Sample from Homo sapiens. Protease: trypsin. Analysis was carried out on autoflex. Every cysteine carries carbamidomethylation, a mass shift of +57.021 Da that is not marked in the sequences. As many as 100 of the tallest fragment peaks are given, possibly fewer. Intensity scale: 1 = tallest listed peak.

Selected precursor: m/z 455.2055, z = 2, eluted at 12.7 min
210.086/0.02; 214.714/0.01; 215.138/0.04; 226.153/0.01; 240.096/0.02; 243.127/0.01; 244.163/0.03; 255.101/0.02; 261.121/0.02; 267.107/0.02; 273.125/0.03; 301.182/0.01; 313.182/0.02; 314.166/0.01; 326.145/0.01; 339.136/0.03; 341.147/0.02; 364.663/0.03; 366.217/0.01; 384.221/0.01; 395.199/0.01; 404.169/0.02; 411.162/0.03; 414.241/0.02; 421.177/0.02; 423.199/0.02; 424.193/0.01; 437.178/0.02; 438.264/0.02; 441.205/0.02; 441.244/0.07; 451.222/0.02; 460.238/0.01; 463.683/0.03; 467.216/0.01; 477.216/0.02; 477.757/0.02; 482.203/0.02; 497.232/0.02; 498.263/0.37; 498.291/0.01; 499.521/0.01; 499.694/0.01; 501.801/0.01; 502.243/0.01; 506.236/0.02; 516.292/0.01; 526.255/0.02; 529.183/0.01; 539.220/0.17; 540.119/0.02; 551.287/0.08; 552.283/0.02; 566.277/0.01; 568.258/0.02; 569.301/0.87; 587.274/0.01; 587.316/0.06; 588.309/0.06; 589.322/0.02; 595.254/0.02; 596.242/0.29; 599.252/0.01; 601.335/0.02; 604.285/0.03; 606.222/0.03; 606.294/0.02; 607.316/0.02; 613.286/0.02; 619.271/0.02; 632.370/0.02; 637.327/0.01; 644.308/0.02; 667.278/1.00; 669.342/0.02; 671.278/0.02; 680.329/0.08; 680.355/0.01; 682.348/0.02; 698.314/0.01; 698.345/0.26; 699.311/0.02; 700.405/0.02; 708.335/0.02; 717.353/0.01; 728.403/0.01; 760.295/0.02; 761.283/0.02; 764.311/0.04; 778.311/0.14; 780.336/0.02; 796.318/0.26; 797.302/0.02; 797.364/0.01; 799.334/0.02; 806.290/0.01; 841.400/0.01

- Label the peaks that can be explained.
  244.163 y2+ +PK | 411.162 y3+ +S[Phospho] | 482.203 y4+ +A | 539.220 y5+ +G | 596.242 y6+ +G | 667.278 y7+ +A | 796.318 y8+ +E | 314.166 b3+ +LEA | 226.153 y2-H2O+ | 313.182 y3-H3PO4+ | 384.221 y4-H3PO4+ | 441.244 y5-H3PO4+ | 498.263 y6-H3PO4+ | 569.301 y7-H3PO4+ | 698.345 y8-H3PO4+ | 778.311 y8-H2O+ | 215.138 a2+

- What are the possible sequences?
  LEAGGAS[Phospho]PK [99%]

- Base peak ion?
  m/z 667.278: y7+, the last 7 residues (AGGASPK), charge 1+.

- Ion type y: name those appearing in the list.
  y2, y3, y4, y5, y6, y7 and y8.

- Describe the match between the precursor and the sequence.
  Theoretical m/z 455.2075; mass error -4.4 ppm.

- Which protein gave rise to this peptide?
  Uncharacterized protein C6orf47 (C6orf47, O95873), residues 106 to 114.